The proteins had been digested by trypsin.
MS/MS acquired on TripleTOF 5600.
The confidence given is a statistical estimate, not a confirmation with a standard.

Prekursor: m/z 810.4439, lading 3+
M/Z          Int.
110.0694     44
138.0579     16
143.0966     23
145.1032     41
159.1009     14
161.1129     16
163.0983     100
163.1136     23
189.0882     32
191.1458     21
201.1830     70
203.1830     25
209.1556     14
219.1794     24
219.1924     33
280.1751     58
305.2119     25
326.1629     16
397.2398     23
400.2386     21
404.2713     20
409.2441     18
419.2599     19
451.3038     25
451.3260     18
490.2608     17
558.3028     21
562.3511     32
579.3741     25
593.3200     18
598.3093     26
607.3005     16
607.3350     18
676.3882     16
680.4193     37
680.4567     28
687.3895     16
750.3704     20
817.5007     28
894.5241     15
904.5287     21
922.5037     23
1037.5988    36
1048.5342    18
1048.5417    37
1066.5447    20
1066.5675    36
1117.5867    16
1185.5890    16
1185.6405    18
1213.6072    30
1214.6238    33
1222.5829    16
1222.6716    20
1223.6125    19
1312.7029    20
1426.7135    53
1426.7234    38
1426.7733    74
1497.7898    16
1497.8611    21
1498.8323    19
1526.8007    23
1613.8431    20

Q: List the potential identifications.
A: [iTRAQ8plex]-NREFAGSFVNVSHTQK[iTRAQ8plex]
Est. probability: 99%

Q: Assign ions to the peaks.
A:
  110.0694 immonium H
  1426.7234 b10
  680.4193 y3
  1048.5417 b7-H2O
  1066.5675 b7
  562.3511 y2-NH3
  1213.6072 b8
  598.3093 b8-H2O²⁺
  305.2119 tag ion
  579.3741 y2
  922.5037 b5
  400.2386 y4-H2O²⁺
  904.5287 y5
  1312.7029 b9
  419.2599 b1
  451.3260 y1
  409.2441 y4²⁺
  490.2608 b6²⁺

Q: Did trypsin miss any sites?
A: The sequence shows 1: after R2.

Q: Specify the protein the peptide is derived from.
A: Tyrosinase copper-binding domain-containing protein (Ahy_A03g011634, A0A445DRA1), residues 503 to 518 (not unique: other genes encoding it, 1).